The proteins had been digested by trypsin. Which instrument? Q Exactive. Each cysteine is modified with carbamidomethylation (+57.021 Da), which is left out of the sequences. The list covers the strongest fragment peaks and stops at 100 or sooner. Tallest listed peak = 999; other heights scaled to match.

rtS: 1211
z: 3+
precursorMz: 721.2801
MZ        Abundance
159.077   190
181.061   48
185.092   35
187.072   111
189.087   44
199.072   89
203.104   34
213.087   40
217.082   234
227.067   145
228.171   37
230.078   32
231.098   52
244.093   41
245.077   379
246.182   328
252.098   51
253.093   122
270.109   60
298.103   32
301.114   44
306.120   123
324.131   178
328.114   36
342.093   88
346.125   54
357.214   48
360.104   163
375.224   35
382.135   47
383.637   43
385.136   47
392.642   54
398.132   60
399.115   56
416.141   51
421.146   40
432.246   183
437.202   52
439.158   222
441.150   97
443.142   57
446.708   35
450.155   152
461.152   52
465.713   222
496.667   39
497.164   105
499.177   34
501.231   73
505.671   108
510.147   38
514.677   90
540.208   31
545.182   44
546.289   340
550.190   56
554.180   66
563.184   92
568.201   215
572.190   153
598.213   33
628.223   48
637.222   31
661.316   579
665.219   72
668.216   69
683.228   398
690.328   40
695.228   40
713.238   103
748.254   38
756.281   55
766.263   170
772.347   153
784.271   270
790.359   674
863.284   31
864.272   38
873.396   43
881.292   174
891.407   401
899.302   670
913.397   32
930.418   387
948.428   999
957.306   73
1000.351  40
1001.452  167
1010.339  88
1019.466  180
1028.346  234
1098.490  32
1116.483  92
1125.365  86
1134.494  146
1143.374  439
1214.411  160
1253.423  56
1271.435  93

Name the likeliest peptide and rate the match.
1) GEHDEDTDEDAGTEDNGEVK (very high)

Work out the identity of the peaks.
{"246.182": "y2", "375.224": "y3", "432.246": "y4", "546.289": "y5", "661.316": "y6", "790.359": "y7", "891.407": "y8", "948.428": "y9", "1019.466": "y10", "1134.494": "y11", "187.072": "b2", "324.131": "b3", "439.158": "b4", "568.201": "b5", "683.228": "b6", "784.271": "b7", "392.642": "b7 2+", "899.302": "b8", "450.155": "b8 2+", "1028.346": "b9", "514.677": "b9 2+", "1143.374": "b10", "572.190": "b10 2+", "1214.411": "b11", "1271.435": "b12", "228.171": "y2-H2O", "357.214": "y3-H2O", "772.347": "y7-H2O", "873.396": "y8-H2O", "437.202": "y8-H2O 2+", "930.418": "y9-H2O", "465.713": "y9-H2O 2+", "1001.452": "y10-H2O", "501.231": "y10-H2O 2+", "1116.483": "y11-H2O", "306.120": "b3-H2O", "421.146": "b4-H2O", "550.190": "b5-H2O", "665.219": "b6-H2O", "766.263": "b7-H2O", "383.637": "b7-H2O 2+", "881.292": "b8-H2O", "441.150": "b8-H2O 2+", "1010.339": "b9-H2O", "505.671": "b9-H2O 2+", "1125.365": "b10-H2O", "563.184": "b10-H2O 2+", "1253.423": "b12-H2O", "159.077": "a2", "540.208": "a5", "756.281": "a7", "1000.351": "a9", "189.087": "internal DT-CO", "199.072": "internal DT-H2O", "203.104": "internal TE-CO", "213.087": "internal TE-H2O", "217.082": "internal DT", "227.067": "internal DE-H2O", "230.078": "internal DN", "231.098": "internal TE", "244.093": "internal DAG", "245.077": "internal DE", "253.093": "internal HD", "301.114": "internal NGE", "328.114": "internal EDT-H2O", "342.093": "internal DED-H2O", "346.125": "internal EDT", "360.104": "internal DED", "382.135": "internal EHD", "416.141": "internal EDNG", "461.152": "internal DEDT", "497.164": "internal HDED"}

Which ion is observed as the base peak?
Ion y9 is the peak at m/z 948.428: the last 9 residues (GTEDNGEVK), charge 1+.

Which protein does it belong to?
Calreticulin (LOC115592024, A0A671Y4D4), residues 397 to 416.

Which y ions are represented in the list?
y2, y3, y4, y5, y6, y7, y8, y9, y10 and y11.

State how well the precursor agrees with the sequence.
Theoretical m/z 721.2807; mass error -0.9 ppm.